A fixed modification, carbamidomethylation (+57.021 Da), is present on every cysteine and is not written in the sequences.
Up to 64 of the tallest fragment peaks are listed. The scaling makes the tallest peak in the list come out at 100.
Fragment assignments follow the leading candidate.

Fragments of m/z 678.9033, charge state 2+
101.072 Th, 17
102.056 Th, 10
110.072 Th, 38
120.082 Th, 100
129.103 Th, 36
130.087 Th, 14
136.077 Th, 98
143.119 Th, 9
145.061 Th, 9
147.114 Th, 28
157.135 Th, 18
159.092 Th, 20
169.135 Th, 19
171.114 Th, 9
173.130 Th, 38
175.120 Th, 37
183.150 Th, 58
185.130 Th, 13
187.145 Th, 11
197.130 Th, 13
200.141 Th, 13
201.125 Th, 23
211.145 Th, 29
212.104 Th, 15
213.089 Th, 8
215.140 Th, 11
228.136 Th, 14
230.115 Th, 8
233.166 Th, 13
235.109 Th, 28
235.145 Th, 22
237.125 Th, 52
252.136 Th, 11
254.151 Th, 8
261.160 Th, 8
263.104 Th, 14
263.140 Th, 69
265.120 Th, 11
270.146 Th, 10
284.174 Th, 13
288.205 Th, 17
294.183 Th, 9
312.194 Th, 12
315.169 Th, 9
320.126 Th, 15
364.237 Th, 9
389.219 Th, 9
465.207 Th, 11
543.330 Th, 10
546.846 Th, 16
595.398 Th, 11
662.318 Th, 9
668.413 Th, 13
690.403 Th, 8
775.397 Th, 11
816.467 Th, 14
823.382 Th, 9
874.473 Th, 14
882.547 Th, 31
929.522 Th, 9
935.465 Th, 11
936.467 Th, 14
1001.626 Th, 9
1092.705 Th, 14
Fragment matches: 110.072 -> imm(H); 129.103 -> y1-H2O; 130.087 -> y1-NH3; 136.077 -> imm(Y); 147.114 -> y1; 237.125 -> a2; 265.120 -> b2; 284.174 -> y2; 294.183 -> int. PIT-H2O; 312.194 -> int. PIT; 364.237 -> int. ILH; 546.846 -> y10^2; 668.413 -> y6; 882.547 -> y8
First choice: TYPITIASILHK 70%; alternatively another sequence or form 30%

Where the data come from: organism=Candida albicans. The proteins were cleaved with trypsin. Precursors were fragmented using HCD; instrument: LTQ Orbitrap Elite.